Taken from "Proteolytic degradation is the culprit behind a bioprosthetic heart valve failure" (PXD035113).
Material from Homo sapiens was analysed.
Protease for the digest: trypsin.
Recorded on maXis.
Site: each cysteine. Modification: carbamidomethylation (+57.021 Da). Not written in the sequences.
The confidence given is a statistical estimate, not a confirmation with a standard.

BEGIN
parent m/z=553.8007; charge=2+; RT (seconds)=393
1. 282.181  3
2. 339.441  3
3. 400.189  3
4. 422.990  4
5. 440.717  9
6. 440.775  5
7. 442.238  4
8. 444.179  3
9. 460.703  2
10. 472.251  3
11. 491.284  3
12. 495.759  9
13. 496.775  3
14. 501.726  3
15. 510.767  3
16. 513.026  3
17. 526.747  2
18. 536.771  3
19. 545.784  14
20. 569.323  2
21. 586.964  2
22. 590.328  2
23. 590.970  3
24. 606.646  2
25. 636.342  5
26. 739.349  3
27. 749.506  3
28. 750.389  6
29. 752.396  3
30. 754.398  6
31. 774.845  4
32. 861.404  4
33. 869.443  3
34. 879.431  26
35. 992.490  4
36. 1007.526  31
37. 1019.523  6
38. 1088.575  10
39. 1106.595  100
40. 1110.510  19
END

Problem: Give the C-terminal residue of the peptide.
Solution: The residue is arginine (R).

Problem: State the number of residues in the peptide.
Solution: The peptide is 9 residues long.

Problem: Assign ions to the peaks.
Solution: 636.34 = y(5), 750.39 = y(6) +N, 879.43 = y(7) +E, 1007.53 = y(8) +K, 472.25 = y(4)-NH3, 495.76 = y(8)-NH3^2+, 1106.60 = precursor

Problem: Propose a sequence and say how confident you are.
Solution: VKENFDKAR (almost certain, 99%)

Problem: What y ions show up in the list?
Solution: y5, y6, y7 and y8.